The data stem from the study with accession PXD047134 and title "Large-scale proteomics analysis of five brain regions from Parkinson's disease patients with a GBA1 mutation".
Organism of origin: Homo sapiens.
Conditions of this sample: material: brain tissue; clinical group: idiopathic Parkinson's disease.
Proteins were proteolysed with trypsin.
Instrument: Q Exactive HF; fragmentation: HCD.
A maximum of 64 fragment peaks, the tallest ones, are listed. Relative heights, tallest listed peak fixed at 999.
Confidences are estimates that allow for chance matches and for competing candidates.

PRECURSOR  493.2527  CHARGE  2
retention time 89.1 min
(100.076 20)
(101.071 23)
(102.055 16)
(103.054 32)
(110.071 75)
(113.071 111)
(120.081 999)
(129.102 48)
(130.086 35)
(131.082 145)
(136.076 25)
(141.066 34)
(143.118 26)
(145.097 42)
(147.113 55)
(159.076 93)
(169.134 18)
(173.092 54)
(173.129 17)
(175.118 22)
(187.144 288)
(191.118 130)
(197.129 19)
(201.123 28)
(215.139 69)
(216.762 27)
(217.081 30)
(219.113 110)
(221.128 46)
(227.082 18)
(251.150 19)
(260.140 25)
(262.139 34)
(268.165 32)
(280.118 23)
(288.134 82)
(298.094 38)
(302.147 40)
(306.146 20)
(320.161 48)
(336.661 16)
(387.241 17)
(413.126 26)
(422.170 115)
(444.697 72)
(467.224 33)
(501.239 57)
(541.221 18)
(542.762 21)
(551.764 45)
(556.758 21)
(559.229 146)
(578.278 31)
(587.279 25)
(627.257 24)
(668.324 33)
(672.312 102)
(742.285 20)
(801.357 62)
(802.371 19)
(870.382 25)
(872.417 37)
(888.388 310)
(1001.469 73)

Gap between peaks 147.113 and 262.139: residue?
That is a gap of 115.026, so it matches aspartate (D) (residue mass 115.027).

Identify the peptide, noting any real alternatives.
LGFGSYVDK
Confidence: firm

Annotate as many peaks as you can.
120.081 F immonium; 147.113 y_1; 129.102 y_1-H2O; 872.417 y_8; 130.086 y_1-NH3; 262.139 y_2; 668.324 y_6; 143.118 a_2; 136.076 Y immonium
Probable co-eluting peptide: GTFATLSELHC[Carbamidomethyl]DK (3+), giving 159.076 b_2; 306.146 b_3; 422.170 y_3; 559.229 y_4; 672.312 y_5; 801.357 y_6; 888.388 y_7; 1001.469 y_8